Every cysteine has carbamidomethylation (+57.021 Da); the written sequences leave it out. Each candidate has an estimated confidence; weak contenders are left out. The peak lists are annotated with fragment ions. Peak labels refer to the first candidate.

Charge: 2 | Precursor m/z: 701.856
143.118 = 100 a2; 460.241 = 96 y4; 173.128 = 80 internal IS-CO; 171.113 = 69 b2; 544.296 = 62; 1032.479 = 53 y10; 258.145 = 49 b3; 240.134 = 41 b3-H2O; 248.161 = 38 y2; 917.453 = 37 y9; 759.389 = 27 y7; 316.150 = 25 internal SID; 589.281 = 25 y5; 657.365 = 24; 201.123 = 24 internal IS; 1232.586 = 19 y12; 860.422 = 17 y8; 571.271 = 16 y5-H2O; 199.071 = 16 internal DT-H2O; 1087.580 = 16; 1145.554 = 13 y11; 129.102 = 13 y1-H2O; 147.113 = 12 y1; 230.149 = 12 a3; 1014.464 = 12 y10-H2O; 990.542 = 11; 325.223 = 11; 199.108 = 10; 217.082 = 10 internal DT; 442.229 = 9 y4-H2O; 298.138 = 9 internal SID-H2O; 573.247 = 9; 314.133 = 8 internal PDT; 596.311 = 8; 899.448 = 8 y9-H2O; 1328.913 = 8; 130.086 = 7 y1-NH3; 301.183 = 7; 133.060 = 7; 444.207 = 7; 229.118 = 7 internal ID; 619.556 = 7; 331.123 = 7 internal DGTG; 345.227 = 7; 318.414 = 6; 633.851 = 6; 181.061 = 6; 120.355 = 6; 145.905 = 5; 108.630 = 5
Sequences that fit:
* GISIDGTGIEPDTK 99%
PTMs: none
Calculated monoisotopic mass: 1401.6987 Da
Share of listed intensity explained: 79%
Cleavages seen: 10 of 13
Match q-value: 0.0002
Specificity: one end was not made by the enzyme

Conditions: Digestion of the proteins employed trypsin. Spectra were acquired by HCD fragmentation; the instrument was Q Exactive HF.